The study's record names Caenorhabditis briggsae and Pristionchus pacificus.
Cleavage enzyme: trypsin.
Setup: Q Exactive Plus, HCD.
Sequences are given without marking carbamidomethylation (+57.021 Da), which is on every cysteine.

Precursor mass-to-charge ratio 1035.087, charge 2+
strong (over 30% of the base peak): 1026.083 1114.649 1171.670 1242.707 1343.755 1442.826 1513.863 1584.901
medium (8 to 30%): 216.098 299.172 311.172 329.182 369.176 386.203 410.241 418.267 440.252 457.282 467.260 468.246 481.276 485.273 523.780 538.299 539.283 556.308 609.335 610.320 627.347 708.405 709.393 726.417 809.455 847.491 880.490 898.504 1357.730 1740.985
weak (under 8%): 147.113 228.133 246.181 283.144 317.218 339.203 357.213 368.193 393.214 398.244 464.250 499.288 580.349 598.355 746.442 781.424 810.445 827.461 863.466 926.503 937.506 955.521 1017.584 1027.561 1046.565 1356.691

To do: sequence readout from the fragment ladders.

Taking the precursor at m/z 1035.087 with its charge of 2+, we get a neutral mass of 2068.159 Da.

The y ladder begins at 19.018 (water plus a proton) and is read from the C-terminus:
y1 147.113: +128.095 = K
y2 246.181: +99.068 = V
y3 317.218: +71.037 = A
y4 418.267: +101.049 = T
y(n) 746.442: +328.175 = unidentified residues
y(n) 847.491: +101.049 = T
y(n) 1114.649: +267.158 = unidentified residues
y(n) 1171.670: +57.021 = G
y(n) 1242.707: +71.037 = A
y(n) 1343.755: +101.048 = T
y(n) 1442.826: +99.071 = V
y(n) 1513.863: +71.037 = A
y(n) 1584.901: +71.038 = A
y(n) 1740.985: +156.084 = perhaps R, or G + V (order unknown)
What is left from the last y ion to MH+: 328.18 = unidentified residues

We read the b series from the N-terminus, starting from a proton (1.007):
b2 216.098: +215.091 = perhaps N + T, or Q + S (order unknown)
b3 329.182: +113.084 = L/I
b4 386.203: +57.021 = G
b5 485.273: +99.070 = V
b6 556.308: +71.035 = A
b7 627.347: +71.039 = A
b8 726.417: +99.070 = V
b9 827.461: +101.044 = T
b10 898.504: +71.043 = A
b11 955.521: +57.017 = G

Combined: (215.091 Da)LGVAAVTAG(267.158 Da)T(328.175 Da)TAVK. These steps give only the mass of each gap. Any L could be I.

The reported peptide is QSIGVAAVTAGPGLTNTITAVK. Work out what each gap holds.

Gap 215.091 -> QS (215.091)
Gap 267.158 -> PGL (267.158)
Gap 328.175 -> NTI (328.175)
The peptide's calculated mass is 2068.153 Da.

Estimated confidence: near certain
Assigned peaks: 147.113 = y1; 216.098 = b2; 228.133 = internal GVA; 246.181 = y2; 299.172 = internal GVAA; 311.172 = b3-H2O; 317.218 = y3; 329.182 = b3; 357.213 = internal SIGV; 368.193 = b4-H2O; 369.176 = b4-NH3; 386.203 = b4; 418.267 = y4; 467.260 = b5-H2O; 468.246 = b5-NH3; 485.273 = b5; 538.299 = b6-H2O; 539.283 = b6-NH3; 556.308 = b6; 609.335 = b7-H2O; 610.320 = b7-NH3; 627.347 = b7; 708.405 = b8-H2O; 709.393 = b8-NH3; 726.417 = b8; 746.442 = y7; 809.455 = b9-H2O; 810.445 = b9-NH3; 827.461 = b9; 847.491 = y8; 880.490 = b10-H2O; 898.504 = b10; 937.506 = b11-H2O; 955.521 = b11; 1026.083 = p-H2O 2+; 1114.649 = y11; 1171.670 = y12; 1242.707 = y13; 1343.755 = y14; 1442.826 = y15; 1513.863 = y16; 1584.901 = y17; 1740.985 = y19